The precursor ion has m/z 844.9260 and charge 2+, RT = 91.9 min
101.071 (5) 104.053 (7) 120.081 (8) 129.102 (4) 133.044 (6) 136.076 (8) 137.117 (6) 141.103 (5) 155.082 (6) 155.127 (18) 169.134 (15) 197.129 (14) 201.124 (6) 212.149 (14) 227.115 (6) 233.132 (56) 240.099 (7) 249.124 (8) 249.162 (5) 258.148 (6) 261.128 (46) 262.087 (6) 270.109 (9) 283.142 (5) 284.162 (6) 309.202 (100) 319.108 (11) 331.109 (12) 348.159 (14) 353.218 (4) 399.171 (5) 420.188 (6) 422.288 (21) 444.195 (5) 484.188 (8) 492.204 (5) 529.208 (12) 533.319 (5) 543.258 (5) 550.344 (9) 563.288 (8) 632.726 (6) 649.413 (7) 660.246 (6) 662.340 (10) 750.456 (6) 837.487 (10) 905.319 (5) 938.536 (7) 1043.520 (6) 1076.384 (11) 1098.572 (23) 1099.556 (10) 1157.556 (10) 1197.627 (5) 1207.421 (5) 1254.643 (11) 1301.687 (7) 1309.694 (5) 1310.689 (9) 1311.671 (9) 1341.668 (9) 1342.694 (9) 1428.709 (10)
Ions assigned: 155.127 is y1, 212.149 is y2, 309.202 is y3, 422.288 is y4, 550.344 is y5, 649.413 is y6, 750.456 is y7, 837.487 is y8, 938.536 is y9, 1098.572 is y10, 1197.627 is y11, 1254.643 is y12, 1341.668 is y13, 1428.709 is y14, 261.128 is b2, 348.159 is b3, 492.204 is b5, 137.117 is y1-H2O, 533.319 is y5-NH3, 662.340 is y13-H2O(2+), 197.129 is b2-CH4SO, 284.162 is b3-CH4SO, 233.132 is a2, 155.082 is internal PG, 201.124 is internal LS, 262.087 is internal C(+57.02)T, 101.071 is imm Q, 104.053 is imm M, 133.044 is imm C(cam)
Proposed peptide: M(+15.99)LSSGVC(+57.02)TSTVQLPGK(+8.01)
Confidence in the match: very strong, 99%
Calculated monoisotopic mass: 1687.8364 Da | Intensity explained: 64% | Cleavages seen: 14 of 15 | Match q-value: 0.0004 | Protein: Retinol dehydrogenase 11 (RDH11, Q8TC12) | Residues: 27-42 | Organism: Homo sapiens | Precursor neutral mass: 1687.837 Da | Stretches of unproven order: M1-L2

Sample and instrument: The sample is from Homo sapiens. Recorded for this sample: strain: SNU-5; material: cells; health: stomach cancer; fraction: fraction 7. The proteins were cleaved with trypsin. The instrument in this experiment was Q Exactive; ions were fragmented by HCD.